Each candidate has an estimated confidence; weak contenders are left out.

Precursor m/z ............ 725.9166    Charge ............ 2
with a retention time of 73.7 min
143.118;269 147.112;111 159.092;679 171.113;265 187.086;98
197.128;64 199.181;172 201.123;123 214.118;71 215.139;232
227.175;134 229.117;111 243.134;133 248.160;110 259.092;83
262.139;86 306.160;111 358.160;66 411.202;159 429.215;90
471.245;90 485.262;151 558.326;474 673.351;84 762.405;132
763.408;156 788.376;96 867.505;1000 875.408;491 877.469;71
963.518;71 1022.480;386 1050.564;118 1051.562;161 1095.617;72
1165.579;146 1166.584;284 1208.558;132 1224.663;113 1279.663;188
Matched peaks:
867.505: y8
199.181: a2
485.262: b4
227.175: b2
1224.663: y11
471.245: internal IEEV
1095.617: y10
358.160: internal EEV
Candidate: LIEEVPLGQSIPR
Reliability: probable
Also possible: -
Monoisotopic mass: 1449.8191 Da
Precursor error: -0.3 ppm
Bond coverage: 4 of 12
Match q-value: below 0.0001
Further peaks fit a co-eluting peptide: ELWFSDDPNVTK, charge 2, m/z 725.85; its peaks: y1 147.112, b2 243.134, y2 248.160, b3 429.215, y5 558.326, y6 673.351, y7 788.376, y8 875.408, y9 1022.480, y10 1208.558

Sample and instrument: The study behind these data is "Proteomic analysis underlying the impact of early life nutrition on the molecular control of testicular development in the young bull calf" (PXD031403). Derived from Bos taurus. Conditions of this sample: material: testes parenchyma. Enzymatic digestion was performed using trypsin. Mass spectrometer: Q Exactive. Fragmentation method: HCD.